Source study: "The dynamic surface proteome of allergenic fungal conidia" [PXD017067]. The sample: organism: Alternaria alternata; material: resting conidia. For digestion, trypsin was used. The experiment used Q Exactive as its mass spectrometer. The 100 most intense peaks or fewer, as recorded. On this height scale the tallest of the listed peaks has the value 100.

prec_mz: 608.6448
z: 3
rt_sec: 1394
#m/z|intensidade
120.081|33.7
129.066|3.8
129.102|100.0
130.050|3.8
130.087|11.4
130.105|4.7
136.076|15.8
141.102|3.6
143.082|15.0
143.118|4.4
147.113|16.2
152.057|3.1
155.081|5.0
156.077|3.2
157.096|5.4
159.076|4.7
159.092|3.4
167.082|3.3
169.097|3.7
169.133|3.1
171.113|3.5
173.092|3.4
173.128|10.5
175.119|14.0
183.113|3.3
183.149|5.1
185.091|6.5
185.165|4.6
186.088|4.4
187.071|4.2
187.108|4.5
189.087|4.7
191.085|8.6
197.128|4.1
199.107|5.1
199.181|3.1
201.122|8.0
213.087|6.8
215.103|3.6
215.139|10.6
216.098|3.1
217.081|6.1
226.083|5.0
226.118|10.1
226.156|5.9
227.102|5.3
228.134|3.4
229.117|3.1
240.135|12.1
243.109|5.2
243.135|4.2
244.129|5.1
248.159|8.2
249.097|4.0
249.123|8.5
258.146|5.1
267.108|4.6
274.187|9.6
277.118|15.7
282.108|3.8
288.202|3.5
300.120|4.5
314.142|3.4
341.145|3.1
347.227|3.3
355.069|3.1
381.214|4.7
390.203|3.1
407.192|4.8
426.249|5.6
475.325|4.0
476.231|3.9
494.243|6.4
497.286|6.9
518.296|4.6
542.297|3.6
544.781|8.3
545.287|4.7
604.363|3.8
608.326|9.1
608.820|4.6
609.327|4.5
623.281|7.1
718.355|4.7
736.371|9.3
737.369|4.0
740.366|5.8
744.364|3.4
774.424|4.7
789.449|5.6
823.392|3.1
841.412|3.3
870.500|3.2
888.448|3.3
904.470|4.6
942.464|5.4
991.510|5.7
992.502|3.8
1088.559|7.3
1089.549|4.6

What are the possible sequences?
SMKFELPSDGQEKVTK (99%)

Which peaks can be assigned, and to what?
y1: 147.113
y2: 248.159
y3: 347.227
y4: 475.325
y5: 604.363
y7: 789.449
y8: 904.470
y9: 991.510
y10: 1088.559
y10++: 544.781
b4: 494.243
b5: 623.281
b6: 736.371
y1-H2O: 129.102
y1-NH3: 130.087
b4-H2O: 476.231
b6-H2O: 718.355
a2: 191.085
PSD-H2O internal: 282.108
PSD internal: 300.120
FEL internal: 390.203
KFEL internal: 518.296
F immonium: 120.081
y1-H2O isotope: 130.105
y10++ isotope: 545.287
b6 isotope: 737.369

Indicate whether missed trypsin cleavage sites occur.
It contains 2, located after K3 and K13.

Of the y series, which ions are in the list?
y1, y2, y3, y4, y5, y7, y8, y9 and y10.

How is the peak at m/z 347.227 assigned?
The signal at m/z 347.227 is annotated y3: the last 3 residues (VTK), charge 1+.

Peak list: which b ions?
b4, b5 and b6.